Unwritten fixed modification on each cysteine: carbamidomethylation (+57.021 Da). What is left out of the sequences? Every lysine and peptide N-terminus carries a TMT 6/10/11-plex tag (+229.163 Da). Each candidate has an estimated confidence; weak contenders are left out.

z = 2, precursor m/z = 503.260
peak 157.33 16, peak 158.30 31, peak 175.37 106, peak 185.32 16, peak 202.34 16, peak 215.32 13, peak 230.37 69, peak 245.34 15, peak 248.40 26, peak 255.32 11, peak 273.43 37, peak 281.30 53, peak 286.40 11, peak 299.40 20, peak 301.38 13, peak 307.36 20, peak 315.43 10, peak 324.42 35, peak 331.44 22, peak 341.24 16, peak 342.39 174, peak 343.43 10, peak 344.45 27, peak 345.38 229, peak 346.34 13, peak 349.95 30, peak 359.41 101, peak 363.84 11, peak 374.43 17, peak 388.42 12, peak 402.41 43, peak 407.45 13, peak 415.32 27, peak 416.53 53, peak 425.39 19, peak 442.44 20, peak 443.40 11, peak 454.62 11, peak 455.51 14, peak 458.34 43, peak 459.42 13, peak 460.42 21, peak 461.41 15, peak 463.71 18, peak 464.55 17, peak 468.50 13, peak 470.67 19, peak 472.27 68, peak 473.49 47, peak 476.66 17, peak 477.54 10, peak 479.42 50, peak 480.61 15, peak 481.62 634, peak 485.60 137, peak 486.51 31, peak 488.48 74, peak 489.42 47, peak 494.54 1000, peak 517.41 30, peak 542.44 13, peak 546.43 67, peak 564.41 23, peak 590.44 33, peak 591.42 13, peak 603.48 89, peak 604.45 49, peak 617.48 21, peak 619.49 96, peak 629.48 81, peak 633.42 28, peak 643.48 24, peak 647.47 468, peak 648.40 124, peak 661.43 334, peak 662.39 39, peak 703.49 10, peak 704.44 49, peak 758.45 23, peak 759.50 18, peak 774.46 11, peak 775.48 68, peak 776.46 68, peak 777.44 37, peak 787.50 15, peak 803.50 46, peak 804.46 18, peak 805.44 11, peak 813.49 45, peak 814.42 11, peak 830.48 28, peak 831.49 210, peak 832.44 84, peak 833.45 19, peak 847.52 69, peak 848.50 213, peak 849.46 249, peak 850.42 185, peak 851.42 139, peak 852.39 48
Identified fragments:
y1: 175.37
y3: 359.41
y4: 460.42
y5: 517.41
y7: 661.43
b1: 345.38
b2: 402.41
b3: 489.42
b4: 546.43
b5: 647.47
b7: 831.49
y1-NH3: 158.30
y3-NH3: 342.39
y4-H2O: 442.44
y7-H2O: 643.48
b5-H2O: 629.48
b7-H2O: 813.49
a5: 619.49
p-H2O++: 494.54
b5 iso1: 648.40
y7 iso1: 662.39
b7-H2O iso1: 814.42
b7 iso1: 832.44
Plausible peptides:
- DGSGTPSR | 95%
Modifications: only the fixed ones; Formula: C37[13C]4H69N12[15N]O16; Calculated mass: 1004.5090 Da; Protein match: Serine/arginine repetitive matrix protein 2 (SRRM2, Q9UQ35); Location: 1449-1456; Taxon: Homo sapiens

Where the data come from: The sample material stems from Homo sapiens. Protease used: trypsin. Instrument: Orbitrap Fusion Lumos (fragmentation by CID). Fragment m/z values are accurate only to about 0.5.